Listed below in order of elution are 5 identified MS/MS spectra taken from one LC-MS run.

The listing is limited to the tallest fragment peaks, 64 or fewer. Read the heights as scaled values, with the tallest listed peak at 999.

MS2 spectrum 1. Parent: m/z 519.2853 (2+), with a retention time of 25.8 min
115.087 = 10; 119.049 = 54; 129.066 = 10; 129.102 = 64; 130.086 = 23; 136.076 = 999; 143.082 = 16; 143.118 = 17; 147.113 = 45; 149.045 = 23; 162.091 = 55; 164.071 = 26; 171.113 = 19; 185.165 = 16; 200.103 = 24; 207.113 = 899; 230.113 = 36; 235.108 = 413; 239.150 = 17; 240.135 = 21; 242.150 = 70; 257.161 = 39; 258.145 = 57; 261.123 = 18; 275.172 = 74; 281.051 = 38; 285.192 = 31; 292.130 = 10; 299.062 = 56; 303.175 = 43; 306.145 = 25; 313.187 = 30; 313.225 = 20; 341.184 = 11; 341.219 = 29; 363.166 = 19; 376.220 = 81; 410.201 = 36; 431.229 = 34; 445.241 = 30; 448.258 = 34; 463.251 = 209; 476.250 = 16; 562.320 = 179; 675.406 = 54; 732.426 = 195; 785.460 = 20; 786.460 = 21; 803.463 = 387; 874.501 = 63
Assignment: YAAGLVSTQK
Reliability: 0.99
Bonds covered: 9 of 9; Source protein: Negative elongation factor A (NELFA, Q9H3P2); Species: Homo sapiens; Neutral mass: 1036.556 Da
Fragment ions:
115.087 = 10 internal AA-28; 119.049 = 54 ?; 129.066 = 10 internal AG; 129.102 = 64 y1-18; 130.086 = 23 y1-17; 136.076 = 999 imm(Y); 143.082 = 16 internal AA; 143.118 = 17 internal GL-28; 147.113 = 45 y1; 149.045 = 23 ?; 162.091 = 55 ?; 164.071 = 26 ?; 171.113 = 19 internal GL; 185.165 = 16 ?; 200.103 = 24 internal AAG; 207.113 = 899 a2; 230.113 = 36 internal TQ; 235.108 = 413 b2; 239.150 = 17 ?; 240.135 = 21 ?; 242.150 = 70 internal AGL; 257.161 = 39 y2-18; 258.145 = 57 y2-17; 261.123 = 18 ?; 275.172 = 74 y2; 281.051 = 38 ?; 285.192 = 31 ?; 292.130 = 10 ?; 299.062 = 56 ?; 303.175 = 43 ?; 306.145 = 25 b3; 313.187 = 30 internal AAGL; 313.225 = 20 ?; 341.184 = 11 ?; 341.219 = 29 internal AGLV; 363.166 = 19 b4; 376.220 = 81 y3; 410.201 = 36 ?; 431.229 = 34 ?; 445.241 = 30 y4-18; 448.258 = 34 a5; 463.251 = 209 y4; 476.250 = 16 b5; 562.320 = 179 y5; 675.406 = 54 y6; 732.426 = 195 y7; 785.460 = 20 y8-18; 786.460 = 21 ?; 803.463 = 387 y8; 874.501 = 63 y9

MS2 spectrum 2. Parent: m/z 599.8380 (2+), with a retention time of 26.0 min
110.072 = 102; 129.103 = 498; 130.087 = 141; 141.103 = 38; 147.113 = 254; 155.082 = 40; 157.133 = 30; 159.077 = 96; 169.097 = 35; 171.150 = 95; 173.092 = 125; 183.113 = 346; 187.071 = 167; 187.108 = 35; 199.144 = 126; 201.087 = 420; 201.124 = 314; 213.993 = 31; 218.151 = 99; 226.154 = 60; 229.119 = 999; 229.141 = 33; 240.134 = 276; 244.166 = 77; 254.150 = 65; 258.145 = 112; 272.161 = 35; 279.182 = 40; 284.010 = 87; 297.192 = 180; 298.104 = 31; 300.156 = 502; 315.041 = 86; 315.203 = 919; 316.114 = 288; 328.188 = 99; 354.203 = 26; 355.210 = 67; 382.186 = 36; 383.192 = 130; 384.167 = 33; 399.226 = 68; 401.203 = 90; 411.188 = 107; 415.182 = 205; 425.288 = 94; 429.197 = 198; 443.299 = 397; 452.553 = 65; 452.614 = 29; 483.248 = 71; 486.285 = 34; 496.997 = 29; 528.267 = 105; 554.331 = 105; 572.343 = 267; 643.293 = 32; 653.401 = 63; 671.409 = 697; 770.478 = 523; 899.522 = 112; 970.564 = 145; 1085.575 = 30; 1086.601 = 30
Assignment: LDAEVVEKPAK
Reliability: 0.99
Bonds covered: 10 of 10; Source protein: Negative elongation factor A (NELFA, Q9H3P2); Species: Homo sapiens; Neutral mass: 1197.661 Da
Fragment ions:
110.072 = 102 ?; 129.103 = 498 y1-18; 130.087 = 141 y1-17; 141.103 = 38 internal PA-28; 147.113 = 254 y1; 155.082 = 40 ?; 157.133 = 30 ?; 159.077 = 96 internal DA-28; 169.097 = 35 internal PA; 171.150 = 95 internal VV-28; 173.092 = 125 internal AE-28; 183.113 = 346 ?; 187.071 = 167 internal DA; 187.108 = 35 ?; 199.144 = 126 internal VV; 201.087 = 420 internal AE; 201.124 = 314 a2; 213.993 = 31 ?; 218.151 = 99 y2; 226.154 = 60 internal KP; 229.119 = 999 b2; 229.141 = 33 ?; 240.134 = 276 internal EK-18; 244.166 = 77 ?; 254.150 = 65 ?; 258.145 = 112 internal EK; 272.161 = 35 a3; 279.182 = 40 ?; 284.010 = 87 ?; 297.192 = 180 y3-18; 298.104 = 31 internal DAE-18; 300.156 = 502 b3; 315.041 = 86 ?; 315.203 = 919 y3; 316.114 = 288 internal DAE; 328.188 = 99 internal EVV; 354.203 = 26 ?; 355.210 = 67 ?; 382.186 = 36 ?; 383.192 = 130 ?; 384.167 = 33 ?; 399.226 = 68 internal AEVV; 401.203 = 90 a4; 411.188 = 107 b4-18; 415.182 = 205 internal DAEV; 425.288 = 94 y4-18; 429.197 = 198 b4; 443.299 = 397 y4; 452.553 = 65 ?; 452.614 = 29 ?; 483.248 = 71 ?; 486.285 = 34 ?; 496.997 = 29 ?; 528.267 = 105 b5; 554.331 = 105 y5-18; 572.343 = 267 y5; 643.293 = 32 ?; 653.401 = 63 y6-18; 671.409 = 697 y6; 770.478 = 523 y7; 899.522 = 112 y8; 970.564 = 145 y9; 1085.575 = 30 y10; 1086.601 = 30 ?

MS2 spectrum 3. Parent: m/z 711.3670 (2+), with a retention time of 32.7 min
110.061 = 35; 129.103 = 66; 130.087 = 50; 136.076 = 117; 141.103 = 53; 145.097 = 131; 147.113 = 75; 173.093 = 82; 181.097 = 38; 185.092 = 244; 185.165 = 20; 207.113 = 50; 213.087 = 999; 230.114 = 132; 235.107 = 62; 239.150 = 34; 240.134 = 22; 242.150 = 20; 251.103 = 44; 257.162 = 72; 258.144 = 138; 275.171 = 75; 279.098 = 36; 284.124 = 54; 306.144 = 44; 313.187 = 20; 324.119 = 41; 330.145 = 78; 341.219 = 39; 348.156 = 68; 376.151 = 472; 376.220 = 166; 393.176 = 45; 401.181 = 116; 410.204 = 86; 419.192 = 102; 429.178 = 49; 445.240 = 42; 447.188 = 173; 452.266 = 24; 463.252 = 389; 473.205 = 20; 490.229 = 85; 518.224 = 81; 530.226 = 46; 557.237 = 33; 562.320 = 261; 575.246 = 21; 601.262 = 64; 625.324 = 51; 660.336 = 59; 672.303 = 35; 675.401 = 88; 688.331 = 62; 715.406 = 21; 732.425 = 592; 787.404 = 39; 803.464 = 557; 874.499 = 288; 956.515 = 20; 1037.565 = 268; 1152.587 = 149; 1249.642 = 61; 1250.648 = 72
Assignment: ATPDYAAGLVSTQK
Reliability: 0.99
Bonds covered: 12 of 13; Source protein: Negative elongation factor A (NELFA, Q9H3P2); Species: Homo sapiens; Neutral mass: 1420.719 Da
Fragment ions:
110.061 = 35 ?; 129.103 = 66 y1-18; 130.087 = 50 y1-17; 136.076 = 117 imm(Y); 141.103 = 53 ?; 145.097 = 131 a2; 147.113 = 75 y1; 173.093 = 82 b2; 181.097 = 38 ?; 185.092 = 244 internal PD-28; 185.165 = 20 ?; 207.113 = 50 internal YA-28; 213.087 = 999 internal PD; 230.114 = 132 internal TQ; 235.107 = 62 internal YA; 239.150 = 34 ?; 240.134 = 22 ?; 242.150 = 20 a3; 251.103 = 44 internal DY-28; 257.162 = 72 y2-18; 258.144 = 138 y2-17; 275.171 = 75 y2; 279.098 = 36 internal DY; 284.124 = 54 ?; 306.144 = 44 internal YAA; 313.187 = 20 internal AAGL; 324.119 = 41 ?; 330.145 = 78 ?; 341.219 = 39 internal AGLV; 348.156 = 68 ?; 376.151 = 472 internal PDY; 376.220 = 166 y3; 393.176 = 45 ?; 401.181 = 116 ?; 410.204 = 86 ?; 419.192 = 102 ?; 429.178 = 49 ?; 445.240 = 42 y4-18; 447.188 = 173 internal PDYA; 452.266 = 24 ?; 463.252 = 389 y4; 473.205 = 20 ?; 490.229 = 85 ?; 518.224 = 81 internal PDYAA; 530.226 = 46 b5-18; 557.237 = 33 ?; 562.320 = 261 y5; 575.246 = 21 internal PDYAAG; 601.262 = 64 b6-18; 625.324 = 51 y12^2; 660.336 = 59 ?; 672.303 = 35 b7-18; 675.401 = 88 y6; 688.331 = 62 ?; 715.406 = 21 ?; 732.425 = 592 y7; 787.404 = 39 ?; 803.464 = 557 y8; 874.499 = 288 y9; 956.515 = 20 ?; 1037.565 = 268 y10; 1152.587 = 149 y11; 1249.642 = 61 y12; 1250.648 = 72 y12 13C

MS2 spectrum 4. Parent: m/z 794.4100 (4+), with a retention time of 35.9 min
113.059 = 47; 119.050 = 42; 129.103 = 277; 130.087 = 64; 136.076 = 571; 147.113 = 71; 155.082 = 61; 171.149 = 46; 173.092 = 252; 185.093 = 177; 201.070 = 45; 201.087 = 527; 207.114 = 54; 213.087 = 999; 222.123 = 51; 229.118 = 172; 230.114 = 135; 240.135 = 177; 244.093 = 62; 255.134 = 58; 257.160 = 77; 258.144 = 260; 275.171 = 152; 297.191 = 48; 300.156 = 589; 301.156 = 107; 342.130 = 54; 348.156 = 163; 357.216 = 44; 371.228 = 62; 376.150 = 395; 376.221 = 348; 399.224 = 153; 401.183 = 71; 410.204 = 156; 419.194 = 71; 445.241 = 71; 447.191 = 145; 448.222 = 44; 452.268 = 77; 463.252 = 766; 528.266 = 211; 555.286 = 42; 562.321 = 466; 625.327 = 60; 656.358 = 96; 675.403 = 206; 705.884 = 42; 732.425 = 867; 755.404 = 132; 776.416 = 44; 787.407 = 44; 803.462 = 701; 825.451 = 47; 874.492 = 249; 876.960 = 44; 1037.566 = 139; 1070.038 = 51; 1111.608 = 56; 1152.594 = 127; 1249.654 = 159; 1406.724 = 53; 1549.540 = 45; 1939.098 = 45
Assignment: AEVVEKPAKEETVVENATPDYAAGLVSTQK selected as M+1
Reliability: 0.90
Bonds covered: 20 of 29; Source protein: Negative elongation factor A (NELFA, Q9H3P2); Species: Homo sapiens; Neutral mass: 3173.611 Da (M+1 peak)
Fragment ions:
113.059 = 47 ?; 119.050 = 42 ?; 129.103 = 277 y1-18; 130.087 = 64 y1-17; 136.076 = 571 imm(Y); 147.113 = 71 y1; 155.082 = 61 ?; 171.149 = 46 ?; 173.092 = 252 a2; 185.093 = 177 internal PD-28; 201.070 = 45 ?; 201.087 = 527 b2; 207.114 = 54 ?; 213.087 = 999 internal PD; 222.123 = 51 ?; 229.118 = 172 internal EV; 230.114 = 135 internal TQ; 240.135 = 177 ?; 244.093 = 62 internal EN; 255.134 = 58 ?; 257.160 = 77 y2-18; 258.144 = 260 y2-17; 275.171 = 152 y2; 297.191 = 48 internal KPA; 300.156 = 589 b3; 301.156 = 107 ?; 342.130 = 54 ?; 348.156 = 163 ?; 357.216 = 44 internal VEK; 371.228 = 62 a4; 376.150 = 395 internal PDY; 376.221 = 348 y3; 399.224 = 153 b4; 401.183 = 71 ?; 410.204 = 156 ?; 419.194 = 71 ?; 445.241 = 71 y4-18; 447.191 = 145 internal PDYA; 448.222 = 44 ?; 452.268 = 77 ?; 463.252 = 766 y4; 528.266 = 211 b5; 555.286 = 42 ?; 562.321 = 466 y5; 625.327 = 60 y12^2; 656.358 = 96 b6; 675.403 = 206 y6; 705.884 = 42 b13^2; 732.425 = 867 y7; 755.404 = 132 b14^2; 776.416 = 44 ?; 787.407 = 44 ?; 803.462 = 701 y8; 825.451 = 47 ?; 874.492 = 249 y9; 876.960 = 44 b16^2; 1037.566 = 139 y10; 1070.038 = 51 ?; 1111.608 = 56 ?; 1152.594 = 127 y11; 1249.654 = 159 y12; 1406.724 = 53 ?; 1549.540 = 45 ?; 1939.098 = 45 ?

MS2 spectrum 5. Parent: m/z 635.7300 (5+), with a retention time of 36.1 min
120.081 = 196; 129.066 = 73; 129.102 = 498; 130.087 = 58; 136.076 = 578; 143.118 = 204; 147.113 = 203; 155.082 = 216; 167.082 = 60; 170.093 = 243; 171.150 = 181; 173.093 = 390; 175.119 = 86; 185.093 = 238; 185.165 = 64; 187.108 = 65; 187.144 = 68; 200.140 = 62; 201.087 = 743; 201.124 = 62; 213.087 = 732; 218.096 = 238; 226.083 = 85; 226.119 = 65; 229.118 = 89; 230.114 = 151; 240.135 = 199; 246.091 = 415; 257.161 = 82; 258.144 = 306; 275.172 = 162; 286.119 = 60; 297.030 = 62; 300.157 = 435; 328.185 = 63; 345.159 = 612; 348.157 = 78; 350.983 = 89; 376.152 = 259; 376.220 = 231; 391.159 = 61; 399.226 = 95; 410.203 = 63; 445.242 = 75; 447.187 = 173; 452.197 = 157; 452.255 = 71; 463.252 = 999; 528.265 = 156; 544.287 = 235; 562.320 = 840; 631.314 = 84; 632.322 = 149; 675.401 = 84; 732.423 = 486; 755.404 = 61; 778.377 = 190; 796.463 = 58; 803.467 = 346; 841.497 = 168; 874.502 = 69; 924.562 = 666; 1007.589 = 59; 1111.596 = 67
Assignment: AEVVEKPAKEETVVENATPDYAAGLVSTQK selected as M+1
Reliability: 0.85
Bonds covered: 14 of 29; Source protein: Negative elongation factor A (NELFA, Q9H3P2); Species: Homo sapiens; Neutral mass: 3173.614 Da (M+1 peak)
Fragment ions:
120.081 = 196 ?; 129.066 = 73 internal AG; 129.102 = 498 y1-18; 130.087 = 58 y1-17; 136.076 = 578 imm(Y); 143.118 = 204 ?; 147.113 = 203 y1; 155.082 = 216 ?; 167.082 = 60 ?; 170.093 = 243 ?; 171.150 = 181 ?; 173.093 = 390 a2; 175.119 = 86 ?; 185.093 = 238 internal PD-28; 185.165 = 64 ?; 187.108 = 65 internal VS; 187.144 = 68 ?; 200.140 = 62 internal AK; 201.087 = 743 b2; 201.124 = 62 internal TV; 213.087 = 732 internal PD; 218.096 = 238 ?; 226.083 = 85 ?; 226.119 = 65 ?; 229.118 = 89 internal EV; 230.114 = 151 internal TQ; 240.135 = 199 ?; 246.091 = 415 ?; 257.161 = 82 y2-18; 258.144 = 306 y2-17; 275.172 = 162 y2; 286.119 = 60 ?; 297.030 = 62 ?; 300.157 = 435 b3; 328.185 = 63 internal EVV; 345.159 = 612 ?; 348.157 = 78 ?; 350.983 = 89 ?; 376.152 = 259 internal PDY; 376.220 = 231 y3; 391.159 = 61 ?; 399.226 = 95 b4; 410.203 = 63 ?; 445.242 = 75 y4-18; 447.187 = 173 internal PDYA; 452.197 = 157 ?; 452.255 = 71 ?; 463.252 = 999 y4; 528.265 = 156 b5; 544.287 = 235 ?; 562.320 = 840 y5; 631.314 = 84 ?; 632.322 = 149 ?; 675.401 = 84 y6; 732.423 = 486 y7; 755.404 = 61 b14^2; 778.377 = 190 ?; 796.463 = 58 ?; 803.467 = 346 y8; 841.497 = 168 ?; 874.502 = 69 y9; 924.562 = 666 ?; 1007.589 = 59 ?; 1111.596 = 67 ?

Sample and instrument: The sample analysed here came from Homo sapiens. Method used for fragmentation: HCD.